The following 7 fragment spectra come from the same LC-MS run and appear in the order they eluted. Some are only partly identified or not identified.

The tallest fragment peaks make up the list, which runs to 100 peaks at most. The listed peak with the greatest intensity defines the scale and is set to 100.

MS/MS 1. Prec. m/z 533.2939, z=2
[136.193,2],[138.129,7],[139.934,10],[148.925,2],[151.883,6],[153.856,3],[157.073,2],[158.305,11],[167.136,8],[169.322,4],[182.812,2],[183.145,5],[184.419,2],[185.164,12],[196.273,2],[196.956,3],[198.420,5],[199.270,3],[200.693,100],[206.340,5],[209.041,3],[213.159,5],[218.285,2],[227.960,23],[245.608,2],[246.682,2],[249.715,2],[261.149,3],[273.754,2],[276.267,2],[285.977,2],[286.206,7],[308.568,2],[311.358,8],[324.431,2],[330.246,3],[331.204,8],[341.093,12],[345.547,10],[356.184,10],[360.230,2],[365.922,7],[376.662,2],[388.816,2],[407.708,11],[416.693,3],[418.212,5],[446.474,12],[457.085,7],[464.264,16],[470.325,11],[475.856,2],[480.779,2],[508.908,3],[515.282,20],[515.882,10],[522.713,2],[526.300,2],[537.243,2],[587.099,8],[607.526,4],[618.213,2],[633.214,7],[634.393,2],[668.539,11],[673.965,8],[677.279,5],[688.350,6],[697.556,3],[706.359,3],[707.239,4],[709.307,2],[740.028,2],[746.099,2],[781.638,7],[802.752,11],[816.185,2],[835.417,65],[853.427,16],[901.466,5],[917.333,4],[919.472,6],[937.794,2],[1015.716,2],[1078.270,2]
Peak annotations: nothing assigned
Sequence: no peptide assigned

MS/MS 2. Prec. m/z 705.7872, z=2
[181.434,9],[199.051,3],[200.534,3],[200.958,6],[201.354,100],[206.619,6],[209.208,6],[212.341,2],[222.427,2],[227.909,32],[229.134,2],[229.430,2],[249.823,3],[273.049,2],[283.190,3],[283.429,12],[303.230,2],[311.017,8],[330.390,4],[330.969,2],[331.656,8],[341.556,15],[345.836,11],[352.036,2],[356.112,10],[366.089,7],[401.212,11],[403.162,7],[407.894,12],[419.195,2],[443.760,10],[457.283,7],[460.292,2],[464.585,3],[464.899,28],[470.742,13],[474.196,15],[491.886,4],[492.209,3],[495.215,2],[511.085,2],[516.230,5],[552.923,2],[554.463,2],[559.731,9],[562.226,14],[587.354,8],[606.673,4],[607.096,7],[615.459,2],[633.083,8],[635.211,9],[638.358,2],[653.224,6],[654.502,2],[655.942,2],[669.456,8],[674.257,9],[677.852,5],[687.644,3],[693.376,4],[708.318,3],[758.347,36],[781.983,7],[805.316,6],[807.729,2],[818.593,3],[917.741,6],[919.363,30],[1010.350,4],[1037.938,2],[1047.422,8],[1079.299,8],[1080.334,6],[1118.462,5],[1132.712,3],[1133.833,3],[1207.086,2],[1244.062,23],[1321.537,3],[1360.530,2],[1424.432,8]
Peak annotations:
mz,ion
401.212,y3
403.162,b4-H2O
474.196,b5-H2O
492.209,b5
559.731,y10++
562.226,y4
635.211,b6-H2O
653.224,b6
758.347,y6
919.363,y7
1010.350,b9
1047.422,y9
1118.462,y10
Sequence: Q[+0.9840]YAGAC[+58.0055]PVC[+58.0055]PER
Assignment confidence: leaning, 70%
Other candidates: none

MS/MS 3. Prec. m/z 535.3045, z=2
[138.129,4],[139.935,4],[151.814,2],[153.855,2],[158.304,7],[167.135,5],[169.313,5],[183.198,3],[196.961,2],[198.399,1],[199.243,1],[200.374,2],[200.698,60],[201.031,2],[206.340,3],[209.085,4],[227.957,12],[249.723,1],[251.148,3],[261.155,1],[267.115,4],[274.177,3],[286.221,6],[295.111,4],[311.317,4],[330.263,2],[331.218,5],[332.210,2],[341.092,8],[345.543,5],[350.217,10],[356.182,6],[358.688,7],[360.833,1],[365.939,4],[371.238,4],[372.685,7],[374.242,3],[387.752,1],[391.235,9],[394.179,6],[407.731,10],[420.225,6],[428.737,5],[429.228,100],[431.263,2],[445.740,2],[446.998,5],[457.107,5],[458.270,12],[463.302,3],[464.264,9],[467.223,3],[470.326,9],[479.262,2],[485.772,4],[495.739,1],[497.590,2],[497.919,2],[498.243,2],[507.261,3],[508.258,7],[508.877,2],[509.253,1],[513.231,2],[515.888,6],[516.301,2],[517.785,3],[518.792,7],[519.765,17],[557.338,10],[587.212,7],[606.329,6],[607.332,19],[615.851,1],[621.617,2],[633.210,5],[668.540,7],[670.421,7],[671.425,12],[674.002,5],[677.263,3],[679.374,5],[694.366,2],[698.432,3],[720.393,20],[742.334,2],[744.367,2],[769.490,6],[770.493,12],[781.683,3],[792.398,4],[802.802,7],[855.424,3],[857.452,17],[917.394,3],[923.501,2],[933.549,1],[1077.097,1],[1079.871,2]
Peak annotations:
mz,ion
332.210,b3-H2O
350.217,b3
391.235,y3
420.225,y7-H2O++
429.228,y7++
463.302,b4
467.223,int(HLTN[+0.9840])
485.772,y8++
679.374,b6
720.393,y6
857.452,y7
923.501,b8
Sequence: VIHLTN[+0.9840]LMK
Assignment confidence: fairly confident, 95%
Other candidates: none
Theoretical neutral mass: 1068.6002 Da

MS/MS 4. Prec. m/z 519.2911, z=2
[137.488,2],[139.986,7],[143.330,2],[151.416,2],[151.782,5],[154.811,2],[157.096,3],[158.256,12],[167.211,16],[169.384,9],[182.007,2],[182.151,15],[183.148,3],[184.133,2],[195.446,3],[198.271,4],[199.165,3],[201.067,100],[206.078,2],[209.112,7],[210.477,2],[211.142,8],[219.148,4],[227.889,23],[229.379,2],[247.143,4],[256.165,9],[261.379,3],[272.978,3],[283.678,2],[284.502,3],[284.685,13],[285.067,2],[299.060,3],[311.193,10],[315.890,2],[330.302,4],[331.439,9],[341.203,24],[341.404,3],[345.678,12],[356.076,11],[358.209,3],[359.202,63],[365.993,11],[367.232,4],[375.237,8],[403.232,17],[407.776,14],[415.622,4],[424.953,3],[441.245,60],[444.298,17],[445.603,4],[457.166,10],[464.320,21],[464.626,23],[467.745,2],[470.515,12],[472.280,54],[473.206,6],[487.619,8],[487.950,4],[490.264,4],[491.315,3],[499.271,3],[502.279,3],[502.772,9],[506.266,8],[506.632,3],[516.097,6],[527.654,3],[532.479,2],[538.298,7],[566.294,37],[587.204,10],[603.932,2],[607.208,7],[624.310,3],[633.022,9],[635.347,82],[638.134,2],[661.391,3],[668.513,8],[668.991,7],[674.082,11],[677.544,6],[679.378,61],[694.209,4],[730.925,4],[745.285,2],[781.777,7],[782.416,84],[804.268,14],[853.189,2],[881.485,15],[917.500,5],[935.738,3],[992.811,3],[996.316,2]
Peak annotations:
mz,ion
157.096,b2
183.148,int(LP-CO)
211.142,int(LP)
219.148,int(VF-CO)
247.143,int(VF)
256.165,b3
359.202,y3
375.237,a4
403.232,b4
441.245,y7++
538.298,a5
566.294,b5
635.347,y5
679.378,b6
782.416,y6
881.485,y7
Sequence: GVVFYLPSR
Assignment confidence: fairly confident, 95%
Other candidates: none
Theoretical neutral mass: 1036.5706 Da

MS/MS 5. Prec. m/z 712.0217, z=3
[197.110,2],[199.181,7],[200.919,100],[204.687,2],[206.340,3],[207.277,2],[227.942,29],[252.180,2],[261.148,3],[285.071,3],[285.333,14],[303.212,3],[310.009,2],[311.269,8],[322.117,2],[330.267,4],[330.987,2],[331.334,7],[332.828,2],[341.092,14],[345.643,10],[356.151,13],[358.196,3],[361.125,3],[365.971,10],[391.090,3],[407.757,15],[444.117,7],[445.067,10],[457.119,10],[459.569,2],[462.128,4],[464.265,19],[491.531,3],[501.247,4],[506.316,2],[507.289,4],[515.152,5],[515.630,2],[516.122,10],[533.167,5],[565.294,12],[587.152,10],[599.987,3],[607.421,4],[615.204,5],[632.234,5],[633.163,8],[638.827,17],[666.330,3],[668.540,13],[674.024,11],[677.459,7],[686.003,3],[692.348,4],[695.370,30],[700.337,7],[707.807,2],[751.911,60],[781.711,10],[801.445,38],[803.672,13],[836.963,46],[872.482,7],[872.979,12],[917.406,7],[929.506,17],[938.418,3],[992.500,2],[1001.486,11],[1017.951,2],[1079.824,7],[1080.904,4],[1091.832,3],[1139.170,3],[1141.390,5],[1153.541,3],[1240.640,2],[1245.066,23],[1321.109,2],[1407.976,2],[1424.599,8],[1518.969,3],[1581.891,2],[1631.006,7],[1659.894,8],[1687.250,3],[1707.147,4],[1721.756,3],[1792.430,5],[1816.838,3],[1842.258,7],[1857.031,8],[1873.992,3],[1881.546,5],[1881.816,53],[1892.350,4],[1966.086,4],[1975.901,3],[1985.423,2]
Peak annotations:
mz,ion
303.212,y2
391.090,b3
444.117,b4-H2O
462.128,b4
501.247,y8++
515.152,b5-H2O
533.167,b5
565.294,y9++
615.204,b6-NH3
632.234,b6
638.827,y10++
695.370,y11++
751.911,y12++
801.445,y13++
836.963,y14++
872.482,y15++
872.979,y15++ isotope
929.506,y16++
1001.486,y8
Sequence: C[+58.0055]DNAAVILFKPDLDEQ[+0.9840]KR
Assignment confidence: fairly confident, 85%
Other candidates: none

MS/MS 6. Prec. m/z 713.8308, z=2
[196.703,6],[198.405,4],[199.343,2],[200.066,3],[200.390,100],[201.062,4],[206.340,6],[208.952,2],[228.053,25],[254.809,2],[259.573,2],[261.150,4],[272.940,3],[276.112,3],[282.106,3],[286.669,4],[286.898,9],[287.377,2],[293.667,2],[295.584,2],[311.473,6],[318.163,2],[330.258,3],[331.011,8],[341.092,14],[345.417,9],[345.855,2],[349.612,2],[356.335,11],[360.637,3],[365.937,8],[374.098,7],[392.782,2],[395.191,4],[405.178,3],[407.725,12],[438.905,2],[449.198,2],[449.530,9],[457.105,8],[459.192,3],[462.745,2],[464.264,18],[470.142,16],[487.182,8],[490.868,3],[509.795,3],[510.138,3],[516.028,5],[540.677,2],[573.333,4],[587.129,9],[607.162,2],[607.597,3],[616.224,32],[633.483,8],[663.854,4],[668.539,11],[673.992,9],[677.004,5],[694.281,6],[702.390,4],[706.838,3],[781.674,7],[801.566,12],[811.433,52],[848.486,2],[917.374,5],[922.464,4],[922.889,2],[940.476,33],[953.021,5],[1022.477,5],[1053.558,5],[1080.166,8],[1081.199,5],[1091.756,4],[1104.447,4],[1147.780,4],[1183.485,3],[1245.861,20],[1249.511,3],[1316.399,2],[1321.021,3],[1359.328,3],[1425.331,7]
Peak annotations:
mz,ion
374.098,b3
405.178,y3
487.182,b4
616.224,b5
811.433,y7
940.476,y8
1022.477,b9
1053.558,y9
1183.485,b10
Sequence: N[+0.9840]PC[+58.0055]IQ[+0.9840]PPLVC[+58.0055]PK
Assignment confidence: tentative, 55%
Other candidates: none

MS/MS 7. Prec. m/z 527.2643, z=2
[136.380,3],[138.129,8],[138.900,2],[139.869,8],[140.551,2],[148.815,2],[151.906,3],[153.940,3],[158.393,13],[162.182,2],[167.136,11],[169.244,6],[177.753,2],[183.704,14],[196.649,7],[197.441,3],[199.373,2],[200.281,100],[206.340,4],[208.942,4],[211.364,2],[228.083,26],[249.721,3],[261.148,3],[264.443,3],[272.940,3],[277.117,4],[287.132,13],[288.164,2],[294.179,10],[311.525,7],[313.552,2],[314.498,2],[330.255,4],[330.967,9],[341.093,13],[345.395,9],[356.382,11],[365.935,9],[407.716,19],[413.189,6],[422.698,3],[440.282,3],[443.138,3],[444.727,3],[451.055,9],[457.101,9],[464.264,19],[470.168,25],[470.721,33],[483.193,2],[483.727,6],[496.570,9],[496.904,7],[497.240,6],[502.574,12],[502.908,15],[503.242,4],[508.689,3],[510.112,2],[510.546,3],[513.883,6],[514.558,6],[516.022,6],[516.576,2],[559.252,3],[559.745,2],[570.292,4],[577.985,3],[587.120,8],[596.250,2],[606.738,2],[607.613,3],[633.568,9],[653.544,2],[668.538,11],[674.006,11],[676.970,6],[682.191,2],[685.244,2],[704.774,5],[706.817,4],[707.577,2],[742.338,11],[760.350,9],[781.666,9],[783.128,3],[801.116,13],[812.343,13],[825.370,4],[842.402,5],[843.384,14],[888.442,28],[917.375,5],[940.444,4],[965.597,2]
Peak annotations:
mz,ion
294.179,y2
413.189,y7-H2O++
470.721,y8++
570.292,y4
742.338,y6
760.350,b7
825.370,y7-H2O
843.384,y7
940.444,y8
Sequence: LPTGN[+0.9840]FEFK
Assignment confidence: tentative, 55%
Other candidates: none

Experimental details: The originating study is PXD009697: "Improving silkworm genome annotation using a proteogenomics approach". Sample: Bombyx mori. The digestion used trypsin. Which instrument? LTQ Orbitrap.